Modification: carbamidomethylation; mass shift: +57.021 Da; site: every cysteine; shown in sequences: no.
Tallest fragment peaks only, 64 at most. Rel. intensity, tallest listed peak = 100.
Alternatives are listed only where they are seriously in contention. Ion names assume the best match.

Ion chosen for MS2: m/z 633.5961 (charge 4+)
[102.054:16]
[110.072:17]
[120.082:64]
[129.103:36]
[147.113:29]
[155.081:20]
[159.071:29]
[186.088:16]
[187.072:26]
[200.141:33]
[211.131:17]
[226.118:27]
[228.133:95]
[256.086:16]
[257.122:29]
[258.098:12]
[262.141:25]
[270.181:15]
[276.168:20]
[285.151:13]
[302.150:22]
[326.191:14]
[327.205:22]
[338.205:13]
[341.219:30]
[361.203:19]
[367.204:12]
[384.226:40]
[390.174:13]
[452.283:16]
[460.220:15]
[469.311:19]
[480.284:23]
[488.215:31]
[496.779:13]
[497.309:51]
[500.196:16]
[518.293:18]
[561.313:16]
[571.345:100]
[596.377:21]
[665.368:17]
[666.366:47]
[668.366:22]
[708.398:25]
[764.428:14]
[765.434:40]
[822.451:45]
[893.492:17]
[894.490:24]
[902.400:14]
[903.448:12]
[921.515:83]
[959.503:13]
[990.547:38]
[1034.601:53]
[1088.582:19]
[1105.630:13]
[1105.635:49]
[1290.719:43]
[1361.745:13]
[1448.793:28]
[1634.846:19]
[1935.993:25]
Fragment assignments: y1 at 147.113, y2 at 262.141, y3 at 361.203, y5 at 571.345, y6 at 708.398, y7 at 822.451, y8 at 921.515, y9 at 1034.601, y10 at 1105.635, y12 at 1290.719, y13 at 1361.745, y14 at 1448.793, y16 at 1634.846, y19 at 1935.993, b3 at 270.181, b4 at 384.226, b5 at 497.309, b6 at 596.377, y19-H2O++ at 959.503, b4-NH3 at 367.204, b5-NH3 at 480.284, a2 at 129.103, a5 at 469.311, PG internal at 155.081, GQ internal at 186.088, GE internal at 187.072, IN-CO internal at 200.141, IN internal at 228.133, AGQ internal at 257.122, PGF internal at 302.150, VIN internal at 327.205, INI internal at 341.219, PGFGE internal at 488.215, imm E at 102.054, imm H at 110.072, imm F at 120.082
Leading candidate: GVINIVPGFGESAGQALVNHPLVDK - confident
Modifications: none | Chemical formula: C114H183N31O34 | Error: +0.4 ppm | Intensity explained: 69% | Bond coverage: 17 of 24 | Precursor neutral mass: 2530.355 Da | Order not shown by the fragments: G1-I3, P7-F9, G10-E11, G14-Q15, P21-L22

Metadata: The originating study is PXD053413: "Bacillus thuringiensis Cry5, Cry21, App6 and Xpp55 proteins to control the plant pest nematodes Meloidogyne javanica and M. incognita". Source species: Bacillus thuringiensis. Digestion protease: trypsin. Mass spectrometer: TripleTOF 6600.